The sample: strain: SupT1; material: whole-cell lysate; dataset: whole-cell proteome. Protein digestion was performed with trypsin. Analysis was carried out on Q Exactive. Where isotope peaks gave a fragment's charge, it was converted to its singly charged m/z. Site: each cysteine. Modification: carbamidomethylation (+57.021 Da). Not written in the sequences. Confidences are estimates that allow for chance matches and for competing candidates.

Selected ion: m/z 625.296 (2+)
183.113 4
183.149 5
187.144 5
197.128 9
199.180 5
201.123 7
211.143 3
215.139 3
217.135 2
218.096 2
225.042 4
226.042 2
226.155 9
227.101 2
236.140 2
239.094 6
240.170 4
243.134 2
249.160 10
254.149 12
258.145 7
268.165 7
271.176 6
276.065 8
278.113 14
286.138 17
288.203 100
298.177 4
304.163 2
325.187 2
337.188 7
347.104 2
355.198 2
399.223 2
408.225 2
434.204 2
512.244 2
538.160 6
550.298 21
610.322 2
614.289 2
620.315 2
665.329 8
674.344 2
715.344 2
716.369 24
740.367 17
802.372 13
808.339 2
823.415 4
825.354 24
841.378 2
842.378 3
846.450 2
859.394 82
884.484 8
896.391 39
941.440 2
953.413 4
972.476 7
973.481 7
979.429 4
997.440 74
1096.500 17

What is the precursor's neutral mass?
Computed: 1248.577 Da. Method: (m/z − 1.00728) × 2.

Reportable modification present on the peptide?
None to report.

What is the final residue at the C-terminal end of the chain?
R, arginine.

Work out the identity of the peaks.
304.163 -> y2 | 614.289 -> y4 | 715.344 -> y5 | 802.372 -> y6 | 859.394 -> y7 | 972.476 -> y8 | 278.113 -> b3 | 434.204 -> y3-NH3 | 841.378 -> y7-H2O | 842.378 -> y7-NH3 | 973.481 -> y8 M+1

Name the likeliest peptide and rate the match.
GGYIGSTYFER
Confidence: 0.99

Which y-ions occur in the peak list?
y2, y4, y5, y6, y7 and y8.